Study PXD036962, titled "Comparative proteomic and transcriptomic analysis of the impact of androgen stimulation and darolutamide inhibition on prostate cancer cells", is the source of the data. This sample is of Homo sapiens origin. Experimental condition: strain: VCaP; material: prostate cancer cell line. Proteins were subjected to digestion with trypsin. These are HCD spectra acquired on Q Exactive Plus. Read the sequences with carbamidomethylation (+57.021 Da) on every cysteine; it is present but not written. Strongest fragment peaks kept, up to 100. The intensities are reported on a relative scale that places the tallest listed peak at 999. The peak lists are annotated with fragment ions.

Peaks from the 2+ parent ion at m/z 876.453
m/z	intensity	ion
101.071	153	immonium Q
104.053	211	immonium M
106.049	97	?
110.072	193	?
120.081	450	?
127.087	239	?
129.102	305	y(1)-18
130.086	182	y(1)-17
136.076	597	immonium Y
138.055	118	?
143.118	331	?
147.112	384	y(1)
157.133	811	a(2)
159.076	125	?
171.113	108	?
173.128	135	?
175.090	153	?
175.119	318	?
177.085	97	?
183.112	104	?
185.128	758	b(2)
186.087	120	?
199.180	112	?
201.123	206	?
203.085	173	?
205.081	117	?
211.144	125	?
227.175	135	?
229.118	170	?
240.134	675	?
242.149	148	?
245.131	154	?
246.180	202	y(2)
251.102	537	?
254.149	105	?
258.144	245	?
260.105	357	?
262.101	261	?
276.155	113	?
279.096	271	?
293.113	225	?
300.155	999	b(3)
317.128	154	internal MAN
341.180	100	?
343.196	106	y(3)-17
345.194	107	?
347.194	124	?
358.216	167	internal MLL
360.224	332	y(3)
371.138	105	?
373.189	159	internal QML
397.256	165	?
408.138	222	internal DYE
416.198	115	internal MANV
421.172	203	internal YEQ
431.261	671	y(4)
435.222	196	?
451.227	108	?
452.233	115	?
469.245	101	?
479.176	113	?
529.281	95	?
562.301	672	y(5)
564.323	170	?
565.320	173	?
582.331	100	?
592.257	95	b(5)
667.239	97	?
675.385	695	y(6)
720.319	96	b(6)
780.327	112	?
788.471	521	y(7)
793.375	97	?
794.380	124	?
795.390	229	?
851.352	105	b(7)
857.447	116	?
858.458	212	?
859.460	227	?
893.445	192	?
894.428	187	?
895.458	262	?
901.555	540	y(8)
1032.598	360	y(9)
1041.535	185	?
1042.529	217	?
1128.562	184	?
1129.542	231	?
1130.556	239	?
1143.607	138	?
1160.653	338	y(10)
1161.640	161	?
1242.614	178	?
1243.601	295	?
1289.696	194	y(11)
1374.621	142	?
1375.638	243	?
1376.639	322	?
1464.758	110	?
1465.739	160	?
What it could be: {"ALDYEQMLLLMANVK": "very likely, 90%"}
Modified residues: none; Share of listed intensity explained: 44%; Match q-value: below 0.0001; Protein match: Syndetin (VPS50, Q96JG6); Protein positions: 788-802; Organism: Homo sapiens; Residues the ladder does not order: A1-L2